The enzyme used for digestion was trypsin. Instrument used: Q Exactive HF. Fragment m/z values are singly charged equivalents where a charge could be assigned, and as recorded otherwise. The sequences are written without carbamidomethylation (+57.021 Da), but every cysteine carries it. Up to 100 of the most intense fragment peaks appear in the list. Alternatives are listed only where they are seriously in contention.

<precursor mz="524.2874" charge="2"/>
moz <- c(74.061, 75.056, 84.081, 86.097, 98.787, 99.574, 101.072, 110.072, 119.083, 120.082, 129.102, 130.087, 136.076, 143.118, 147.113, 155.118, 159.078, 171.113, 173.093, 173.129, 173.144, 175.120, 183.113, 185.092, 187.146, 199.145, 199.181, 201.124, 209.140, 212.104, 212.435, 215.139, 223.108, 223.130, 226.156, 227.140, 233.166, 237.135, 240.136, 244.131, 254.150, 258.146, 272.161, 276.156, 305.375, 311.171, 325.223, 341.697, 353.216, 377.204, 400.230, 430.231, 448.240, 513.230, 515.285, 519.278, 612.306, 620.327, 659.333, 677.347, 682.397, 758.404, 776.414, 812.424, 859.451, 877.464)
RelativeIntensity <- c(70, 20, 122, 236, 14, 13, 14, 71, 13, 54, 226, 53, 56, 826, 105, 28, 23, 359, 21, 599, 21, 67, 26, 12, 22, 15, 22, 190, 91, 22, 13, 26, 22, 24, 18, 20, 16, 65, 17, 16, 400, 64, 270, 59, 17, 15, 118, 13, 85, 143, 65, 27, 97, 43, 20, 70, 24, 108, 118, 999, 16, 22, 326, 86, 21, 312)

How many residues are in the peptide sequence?
A total of 11 residues.

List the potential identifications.
GITVGTAATEK
Confidence: 0.99

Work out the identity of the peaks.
{"677.347": "y7", "143.118": "a2", "173.129": "internal-TV-CO", "254.150": "b3-H2O", "171.113": "b2", "776.414": "y8", "877.464": "y9", "272.161": "b3", "86.097": "immonium L/I", "129.102": "y1-H2O", "201.124": "internal-TV", "377.204": "y3", "84.081": "immonium K-NH3", "659.333": "y7-H2O", "620.327": "y6", "147.113": "y1", "448.240": "y4", "353.216": "b4-H2O", "519.278": "y5", "74.061": "immonium T", "258.146": "y2-H2O", "276.156": "y2", "130.087": "y1-NH3", "430.231": "y4-H2O", "215.139": "internal-IT", "183.113": "internal-TV-H2O", "159.078": "internal-GT", "758.404": "y8-H2O", "187.146": "internal-IT-CO", "173.093": "internal-TA", "859.451": "y9-H2O", "515.285": "p-H2O 2+", "244.131": "internal-TAA"}

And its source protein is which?
C-1-tetrahydrofolate synthase, cytoplasmic (VDGE_01520, A0A444RVC0), residues 624 to 634 (other genes whose proteins hold it: 1).